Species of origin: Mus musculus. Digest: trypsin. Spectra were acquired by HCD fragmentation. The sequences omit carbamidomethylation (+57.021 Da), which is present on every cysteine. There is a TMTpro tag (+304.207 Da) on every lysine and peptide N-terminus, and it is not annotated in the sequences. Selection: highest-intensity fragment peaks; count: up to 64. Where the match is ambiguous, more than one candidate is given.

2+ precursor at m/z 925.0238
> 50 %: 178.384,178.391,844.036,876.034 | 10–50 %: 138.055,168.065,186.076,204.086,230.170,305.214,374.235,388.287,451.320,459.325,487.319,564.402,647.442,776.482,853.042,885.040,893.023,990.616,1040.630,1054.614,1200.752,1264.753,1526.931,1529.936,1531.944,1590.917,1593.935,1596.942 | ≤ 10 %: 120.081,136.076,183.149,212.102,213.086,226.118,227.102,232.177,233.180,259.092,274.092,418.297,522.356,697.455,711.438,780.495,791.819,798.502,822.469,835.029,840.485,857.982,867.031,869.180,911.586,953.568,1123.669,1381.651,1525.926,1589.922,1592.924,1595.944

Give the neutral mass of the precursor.
That works out to 1848.033 Da: (m/z − 1.00728) × 2.

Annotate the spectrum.
p-H3PO4++	876.034
b2-H3PO4	487.319
y1	451.320
y8-CH4SO	1200.752
p-CH4SO++	893.023
intact tag	305.214
y3-CH4SO	647.442
y8	1264.753
y2	564.402
b7-H3PO4	1040.630
y4-CH4SO	776.482
y6-CH4SO	990.616
y6	1054.614
b5-H3PO4	798.502
b4-H3PO4	697.455
b6-H3PO4	911.586
y4	840.485
y4-H2O	822.469
y3	711.438
y5	953.568

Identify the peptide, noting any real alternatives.
S[+79.9663]LPITIEM[+15.9949]LK (99%)

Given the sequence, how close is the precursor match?
By calculation the m/z is 925.0237, which means an error of +0.1 ppm.

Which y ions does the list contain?
y1, y2, y3, y4, y5, y6 and y8.

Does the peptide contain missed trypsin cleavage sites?
Count: 0.